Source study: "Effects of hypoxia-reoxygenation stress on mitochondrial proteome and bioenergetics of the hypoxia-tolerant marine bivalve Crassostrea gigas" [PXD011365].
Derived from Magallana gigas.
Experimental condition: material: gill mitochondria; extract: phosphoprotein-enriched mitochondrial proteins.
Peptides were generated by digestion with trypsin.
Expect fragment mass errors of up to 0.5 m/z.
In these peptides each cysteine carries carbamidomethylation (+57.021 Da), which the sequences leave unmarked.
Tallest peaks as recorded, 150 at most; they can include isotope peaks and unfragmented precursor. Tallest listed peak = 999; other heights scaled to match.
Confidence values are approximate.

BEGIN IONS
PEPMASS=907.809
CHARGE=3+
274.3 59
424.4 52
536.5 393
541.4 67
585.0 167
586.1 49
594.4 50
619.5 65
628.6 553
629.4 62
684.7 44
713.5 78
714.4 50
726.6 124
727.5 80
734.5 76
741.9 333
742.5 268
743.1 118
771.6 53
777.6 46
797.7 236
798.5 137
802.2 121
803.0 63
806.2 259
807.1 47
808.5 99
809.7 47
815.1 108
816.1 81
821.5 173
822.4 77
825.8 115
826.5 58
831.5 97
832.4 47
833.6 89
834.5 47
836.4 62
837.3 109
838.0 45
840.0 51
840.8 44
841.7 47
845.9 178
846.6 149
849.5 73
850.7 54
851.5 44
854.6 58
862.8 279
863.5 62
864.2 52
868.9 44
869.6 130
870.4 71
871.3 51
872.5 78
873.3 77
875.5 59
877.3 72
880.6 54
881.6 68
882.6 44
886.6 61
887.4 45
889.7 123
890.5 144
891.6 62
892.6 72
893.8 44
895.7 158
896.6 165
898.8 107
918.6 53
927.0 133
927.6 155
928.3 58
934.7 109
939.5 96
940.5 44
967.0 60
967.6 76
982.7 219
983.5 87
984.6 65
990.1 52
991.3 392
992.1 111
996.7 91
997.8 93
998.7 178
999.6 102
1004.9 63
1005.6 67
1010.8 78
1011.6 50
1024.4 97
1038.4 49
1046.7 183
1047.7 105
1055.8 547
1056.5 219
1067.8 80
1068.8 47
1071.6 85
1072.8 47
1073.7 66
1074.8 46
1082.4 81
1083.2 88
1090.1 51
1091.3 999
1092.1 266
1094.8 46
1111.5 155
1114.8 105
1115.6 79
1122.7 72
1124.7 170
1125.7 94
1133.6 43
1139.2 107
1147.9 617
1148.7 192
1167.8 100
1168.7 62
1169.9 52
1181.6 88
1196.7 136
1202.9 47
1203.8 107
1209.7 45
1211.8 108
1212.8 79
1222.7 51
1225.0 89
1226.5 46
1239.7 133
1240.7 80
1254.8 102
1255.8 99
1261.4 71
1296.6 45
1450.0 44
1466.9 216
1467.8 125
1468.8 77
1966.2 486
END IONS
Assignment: VSLQLAEQELQGGISPHISPFTDVR (confidence 99%)
Elemental formula: C120H193N33O39
Calculated monoisotopic mass: 2720.4133 Da
Share of listed intensity explained: 42%
Precursor neutral mass: 2720.405 Da
Residues whose order the peaks leave open: V1-S2, G12-I14, P20-D23, V24-R25
Fragment assignments: 274.3 = y2, 536.5 = y9²⁺, 541.4 = b5, 585.0 = y10²⁺, 594.4 = b6-H2O, 628.6 = y11²⁺, 734.5 = y6, 741.9 = y14²⁺, 777.6 = b15²⁺, 806.2 = y15²⁺, 808.5 = y22³⁺, 821.5 = y7, 822.4 = y7 iso1, 845.9 = y23³⁺, 862.8 = y16²⁺, 869.6 = b8, 870.4 = b8 iso1, 927.0 = y17²⁺, 934.7 = y8, 991.3 = y18²⁺, 998.7 = b9, 999.6 = b9 iso1, 1046.7 = y19-H2O²⁺, 1055.8 = y19²⁺, 1071.6 = y9, 1091.3 = y20²⁺, 1111.5 = b10, 1147.9 = y21²⁺, 1211.8 = y22²⁺ or a11, 1222.7 = b11-NH3, 1225.0 = b23²⁺, 1239.7 = b11, 1240.7 = b11 iso1, 1466.9 = b14, 1467.8 = b14 iso1